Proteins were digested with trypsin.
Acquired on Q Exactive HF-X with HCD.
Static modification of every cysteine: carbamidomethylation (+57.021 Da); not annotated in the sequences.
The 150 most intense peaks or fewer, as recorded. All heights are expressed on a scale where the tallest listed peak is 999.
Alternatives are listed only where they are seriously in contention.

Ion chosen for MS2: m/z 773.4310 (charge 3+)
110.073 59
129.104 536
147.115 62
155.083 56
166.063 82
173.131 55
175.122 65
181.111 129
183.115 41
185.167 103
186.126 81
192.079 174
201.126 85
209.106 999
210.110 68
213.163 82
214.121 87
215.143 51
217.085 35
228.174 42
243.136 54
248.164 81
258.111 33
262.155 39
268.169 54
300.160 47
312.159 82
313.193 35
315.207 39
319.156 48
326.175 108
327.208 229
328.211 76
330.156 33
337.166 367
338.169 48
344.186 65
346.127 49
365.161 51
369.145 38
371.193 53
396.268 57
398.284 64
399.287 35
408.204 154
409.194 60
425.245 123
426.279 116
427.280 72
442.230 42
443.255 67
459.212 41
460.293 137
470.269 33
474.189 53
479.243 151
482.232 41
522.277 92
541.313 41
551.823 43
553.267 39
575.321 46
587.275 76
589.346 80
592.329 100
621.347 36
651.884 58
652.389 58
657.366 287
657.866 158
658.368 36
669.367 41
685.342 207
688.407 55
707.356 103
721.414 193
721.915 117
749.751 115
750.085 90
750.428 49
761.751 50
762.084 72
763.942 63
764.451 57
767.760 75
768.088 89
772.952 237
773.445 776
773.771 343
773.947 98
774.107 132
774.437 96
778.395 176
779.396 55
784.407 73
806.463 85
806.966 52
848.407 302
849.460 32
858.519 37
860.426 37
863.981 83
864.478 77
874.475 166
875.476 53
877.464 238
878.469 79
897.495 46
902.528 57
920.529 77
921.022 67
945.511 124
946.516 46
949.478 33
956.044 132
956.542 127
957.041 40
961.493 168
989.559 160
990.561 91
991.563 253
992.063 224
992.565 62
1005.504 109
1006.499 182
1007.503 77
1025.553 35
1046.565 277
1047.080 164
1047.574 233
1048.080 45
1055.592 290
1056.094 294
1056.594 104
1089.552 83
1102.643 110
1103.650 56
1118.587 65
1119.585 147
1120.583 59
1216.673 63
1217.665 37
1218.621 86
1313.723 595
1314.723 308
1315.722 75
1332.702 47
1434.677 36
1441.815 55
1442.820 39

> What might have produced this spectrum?
AHQAALDAVKPGITAGELDTIAR [99%]

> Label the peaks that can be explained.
{"110.073": "H immonium", "155.083": "PG internal", "175.122": "y1", "181.111": "a2", "209.106": "b2", "210.110": "b2 iso1", "215.143": "IT internal", "217.085": "DT internal", "228.174": "VK internal", "243.136": "EL internal", "258.111": "AGE internal", "268.169": "PGI internal", "300.160": "ALD internal", "319.156": "b3-H2O", "337.166": "b3", "338.169": "b3 iso1", "396.268": "AVKP internal", "408.204": "b4", "443.255": "LDTI internal", "460.293": "y4", "479.243": "b5", "575.321": "y5", "592.329": "b6", "657.366": "y13^2+", "657.866": "y13^2+ iso1", "658.368": "y13^2+ iso2", "688.407": "y6", "707.356": "b7", "721.414": "y14^2+", "721.915": "y14^2+ iso1", "749.751": "y22^3+", "750.085": "y22^3+ iso1", "767.760": "prec-NH3^3+", "768.088": "prec-NH3^3+ iso1", "778.395": "b8", "779.396": "b8 iso1", "806.463": "y16^2+", "806.966": "y16^2+ iso1", "863.981": "y17^2+", "864.478": "y17^2+ iso1", "874.475": "y8", "875.476": "y8 iso1", "877.464": "b9", "878.469": "b9 iso1", "920.529": "y18^2+", "921.022": "y18^2+ iso1", "945.511": "y9", "946.516": "y9 iso1", "956.044": "y19^2+", "956.542": "y19^2+ iso1", "957.041": "y19^2+ iso2", "991.563": "y20^2+", "992.063": "y20^2+ iso1", "992.565": "y20^2+ iso2", "1046.565": "y10", "1047.080": "y21-NH3^2+", "1047.574": "y21-NH3^2+ iso1", "1048.080": "y21-NH3^2+ iso2", "1055.592": "y21^2+", "1056.094": "y21^2+ iso1", "1056.594": "y21^2+ iso2", "1216.673": "y12", "1313.723": "y13", "1314.723": "y13 iso1", "1315.722": "y13 iso2", "1441.815": "y14", "1442.820": "y14 iso1"}
Looks chimeric with: ISEEQLYYLM[Oxidation]SR, charge 2, m/z 774.39; its peaks: b2 201.126, y2 262.155, y3 409.194, b4 459.212, y4 522.277, b5 587.275, y5 685.342, y6 848.407, y7 961.493, y8 1089.552, y11 1434.677